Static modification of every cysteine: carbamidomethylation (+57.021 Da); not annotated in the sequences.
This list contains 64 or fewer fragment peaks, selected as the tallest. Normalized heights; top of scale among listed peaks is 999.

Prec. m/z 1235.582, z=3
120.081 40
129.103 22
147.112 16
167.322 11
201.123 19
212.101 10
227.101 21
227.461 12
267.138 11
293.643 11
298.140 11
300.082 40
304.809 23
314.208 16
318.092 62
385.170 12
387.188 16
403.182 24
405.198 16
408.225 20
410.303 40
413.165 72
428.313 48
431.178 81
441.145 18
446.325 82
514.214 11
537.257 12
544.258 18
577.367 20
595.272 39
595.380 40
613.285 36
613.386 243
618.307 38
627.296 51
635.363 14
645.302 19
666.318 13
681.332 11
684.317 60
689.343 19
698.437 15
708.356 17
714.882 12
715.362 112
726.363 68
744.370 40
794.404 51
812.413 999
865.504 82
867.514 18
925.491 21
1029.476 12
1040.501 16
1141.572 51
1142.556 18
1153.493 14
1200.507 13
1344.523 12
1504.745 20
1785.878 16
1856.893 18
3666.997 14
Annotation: 147.112 y(1) +K, 405.198 y(3) +EE, 618.307 y(6) +GGV, 715.362 y(7) +P, 812.413 y(8) +P, 925.491 y(9) +I, 1141.572 y(11) +TD, 318.092 b(3) +DDS, 431.178 b(4) +I, 544.258 b(5) +I, 645.302 b(6) +T, 744.370 b(7) +V, 129.103 y(1)-18, 387.188 y(3)-18, 794.404 y(8)-18, 300.082 b(3)-18, 413.165 b(4)-18, 627.296 b(6)-18, 726.363 b(7)-18, 403.182 a(4), 201.123 int SI, 212.101 int PGG, 314.208 int SII, 408.225 int PPGGV, 120.081 immonium F
Best match: DDSIITVLTGNGDYYSSGNDLTNFTDIPPGGVEEK selected as M+1
Match probability: 80%
Runners-up: DDSIITVLTGN[+0.9840]GDYYSSGNDLTNFTDIPPGGVEEK [10%]
From protein: Enoyl-CoA delta isomerase 2 (ECI2, O75521)
Location: 182-216
Protein's organism: Homo sapiens

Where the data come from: Sample origin: Homo sapiens. Recorded for this sample: material: liver tissue; method: LC-MS/MS, Q Exactive HF. Proteins were cut into peptides with trypsin. The technique used to fragment the peptides was HCD.